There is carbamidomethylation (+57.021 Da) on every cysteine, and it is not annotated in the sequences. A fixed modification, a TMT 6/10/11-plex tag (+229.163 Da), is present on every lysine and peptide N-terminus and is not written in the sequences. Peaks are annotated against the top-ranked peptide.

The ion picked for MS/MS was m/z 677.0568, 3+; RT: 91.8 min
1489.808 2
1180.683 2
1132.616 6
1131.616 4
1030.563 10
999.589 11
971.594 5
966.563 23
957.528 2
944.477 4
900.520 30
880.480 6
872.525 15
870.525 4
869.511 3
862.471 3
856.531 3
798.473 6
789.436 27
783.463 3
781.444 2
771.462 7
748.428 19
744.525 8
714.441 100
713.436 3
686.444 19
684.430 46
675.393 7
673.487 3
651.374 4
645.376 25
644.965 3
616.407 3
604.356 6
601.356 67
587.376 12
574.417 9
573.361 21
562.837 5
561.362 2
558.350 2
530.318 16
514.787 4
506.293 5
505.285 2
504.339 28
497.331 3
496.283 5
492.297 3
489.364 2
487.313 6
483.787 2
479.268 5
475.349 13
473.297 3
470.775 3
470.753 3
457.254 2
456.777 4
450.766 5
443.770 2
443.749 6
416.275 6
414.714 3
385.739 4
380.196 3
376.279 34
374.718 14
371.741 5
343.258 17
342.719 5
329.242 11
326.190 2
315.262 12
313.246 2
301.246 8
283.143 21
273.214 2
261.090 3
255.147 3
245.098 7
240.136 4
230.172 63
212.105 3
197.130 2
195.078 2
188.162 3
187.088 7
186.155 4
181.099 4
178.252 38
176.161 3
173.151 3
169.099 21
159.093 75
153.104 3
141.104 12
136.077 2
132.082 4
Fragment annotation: 376.279 -> y1 +K; 504.339 -> y2 +Q; 651.374 -> y3 +M[+15.9949]; 326.190 -> y3²⁺; 748.428 -> y4 +P; 374.718 -> y4²⁺; 862.471 -> y5 +N; 1030.563 -> y7 +PA; 329.242 -> b1 +V; 416.275 -> b2 +S; 473.297 -> b3 +G; 530.318 -> b4 +G; 601.356 -> b5 +A; 714.441 -> b6 +L; 900.520 -> b7 +W; 999.589 -> b8 +V; 487.313 -> y2-NH3; 587.376 -> y3-CH4SO; 684.430 -> y4-CH4SO; 342.719 -> y4-CH4SO²⁺; 798.473 -> y5-CH4SO; 869.511 -> y6-CH4SO; 966.563 -> y7-CH4SO; 301.246 -> a1; 573.361 -> a5; 686.444 -> a6; 872.525 -> a7; 971.594 -> a8; 141.104 -> int(PA-CO); 169.099 -> int(PA); 197.130 -> int(VP); 212.105 -> int(NP); 245.098 -> int(PM[+15.9949]); 283.143 -> int(PAN); 380.196 -> int(PANP); 159.093 -> immonium W; 230.172 -> intact tag
Leading candidate: VSGGALWVPANPM[+15.9949]QK
Conf.: 0.99
Formula: C86[13C]8H151N21[15N]2O24S
Calculated mass: 2028.1232 Da
Mass error: +12.5 ppm
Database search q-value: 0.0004
From protein: Fumarate reductase/succinate dehydrogenase flavoprotein domain protein (Dhaf_0779, B8FWV7)
Position in protein: 91-105
Measured neutral mass: 2028.149 Da
Residues the ladder does not order: P9-A10

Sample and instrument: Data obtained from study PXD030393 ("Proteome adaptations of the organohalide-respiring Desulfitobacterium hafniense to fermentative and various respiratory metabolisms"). The sample originates from Desulfitobacterium hafniense DCB-2. Recorded for this sample: strain: DCB-2; material: cells; extract: OFF-Gel peptide fraction; fraction: 12. Digest: trypsin. Measured on Orbitrap Fusion Lumos (HCD).